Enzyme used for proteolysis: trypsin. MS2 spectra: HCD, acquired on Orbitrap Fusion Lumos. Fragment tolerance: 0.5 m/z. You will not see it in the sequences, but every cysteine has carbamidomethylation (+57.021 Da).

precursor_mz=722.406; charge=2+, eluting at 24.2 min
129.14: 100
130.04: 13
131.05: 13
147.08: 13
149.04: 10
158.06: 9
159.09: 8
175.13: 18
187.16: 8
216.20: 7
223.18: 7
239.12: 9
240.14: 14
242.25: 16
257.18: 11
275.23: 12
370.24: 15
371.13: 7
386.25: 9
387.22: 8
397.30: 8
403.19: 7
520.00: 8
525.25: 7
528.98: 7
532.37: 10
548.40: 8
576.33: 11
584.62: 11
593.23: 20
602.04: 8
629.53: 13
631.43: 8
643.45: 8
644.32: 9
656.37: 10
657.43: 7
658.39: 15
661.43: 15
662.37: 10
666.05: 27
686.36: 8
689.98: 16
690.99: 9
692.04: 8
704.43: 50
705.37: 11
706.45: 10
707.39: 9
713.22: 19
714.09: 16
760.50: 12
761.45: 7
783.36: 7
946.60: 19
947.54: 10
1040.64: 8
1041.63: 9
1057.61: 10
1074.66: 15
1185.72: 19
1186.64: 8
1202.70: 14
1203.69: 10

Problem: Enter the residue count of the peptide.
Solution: A total of 11 residues.

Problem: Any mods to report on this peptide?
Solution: No, there is none to report.

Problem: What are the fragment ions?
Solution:
  129.14 y_1-H2O
  666.05 y_10^2
  946.60 y_7
  242.25 b_2
  1074.66 y_8
  370.24 b_3
  661.43 y_5
  1202.70 y_9
  147.08 y_1
  760.50 y_6
  275.23 y_2
  257.18 y_2-H2O
  532.37 y_4
  1057.61 y_8-NH3
  1203.69 y_9 iso1
  947.54 y_7 iso1
  1041.63 b_8
  602.04 y_9^2
  643.45 y_5-H2O
  761.45 y_6 iso1
  528.98 y_8-H2O^2

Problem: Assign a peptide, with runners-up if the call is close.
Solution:
#1 IKQQWVEEQKK (very strong)

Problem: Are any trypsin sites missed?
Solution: Yes, 2; the enzyme did not cut after K2 and K10.

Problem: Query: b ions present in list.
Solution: b2, b3 and b8.

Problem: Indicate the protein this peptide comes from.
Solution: Uncharacterized protein (Tb10.61.1260, Q387Y6), residues 122 to 132; the same sequence is also encoded elsewhere (other genes: 1).